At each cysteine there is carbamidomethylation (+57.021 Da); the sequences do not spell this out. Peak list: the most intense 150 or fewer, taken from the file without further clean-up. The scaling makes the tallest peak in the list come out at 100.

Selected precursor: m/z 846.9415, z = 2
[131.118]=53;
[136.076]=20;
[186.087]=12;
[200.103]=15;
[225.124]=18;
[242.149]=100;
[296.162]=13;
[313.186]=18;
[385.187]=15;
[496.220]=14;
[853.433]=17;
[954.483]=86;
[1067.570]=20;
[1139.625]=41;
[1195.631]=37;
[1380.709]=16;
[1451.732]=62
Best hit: IQAGQQITTVDDLYK [90%]
PTMs: none
Formula: C74H121N19O26
Calculated monoisotopic mass: 1691.8730 Da
Precursor mass error: -2.7 ppm
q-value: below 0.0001
Order not shown by the fragments: I1-Q2, G4-Q5, T9-K15
Assignments:
853.433 → y7
954.483 → y8
1067.570 → y9
1195.631 → y10
1380.709 → y12
1451.732 → y13
242.149 → b2
313.186 → b3
225.124 → b2-NH3
296.162 → b3-NH3
186.087 → int. GQ
200.103 → int. QA
385.187 → int. QAGQ
136.076 → Y immonium

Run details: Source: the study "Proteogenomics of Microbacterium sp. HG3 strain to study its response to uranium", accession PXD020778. Source species: Microbacterium sp. Experimental condition: strain: HG3. Proteins were proteolysed with trypsin. The data come from Q Exactive HF.